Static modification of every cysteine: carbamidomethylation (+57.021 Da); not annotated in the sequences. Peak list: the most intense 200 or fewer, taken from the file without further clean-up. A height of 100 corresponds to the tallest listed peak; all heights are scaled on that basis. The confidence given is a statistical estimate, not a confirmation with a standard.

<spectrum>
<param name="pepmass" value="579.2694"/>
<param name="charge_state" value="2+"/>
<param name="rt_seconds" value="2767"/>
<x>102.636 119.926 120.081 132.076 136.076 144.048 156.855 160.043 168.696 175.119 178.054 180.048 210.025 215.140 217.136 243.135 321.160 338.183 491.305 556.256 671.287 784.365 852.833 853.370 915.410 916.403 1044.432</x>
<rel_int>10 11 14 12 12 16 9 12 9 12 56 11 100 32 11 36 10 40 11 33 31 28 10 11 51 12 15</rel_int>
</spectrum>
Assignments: 136.076 immonium Y; 175.119 y1; 215.140 a2; 243.135 b2; 321.160 y2-17; 338.183 y2; 556.256 y4; 671.287 y5; 784.365 y6; 915.410 y7
Possible identities:
- IEMIDSMYR	0.99
Modified residues: none
Matched intensity: 46%
Cleavages seen: 6 of 8
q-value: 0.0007
Residues the ladder does not order: I1-E2, S6-M7

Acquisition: The sample was digested using trypsin. Spectra were recorded on Q Exactive using HCD fragmentation.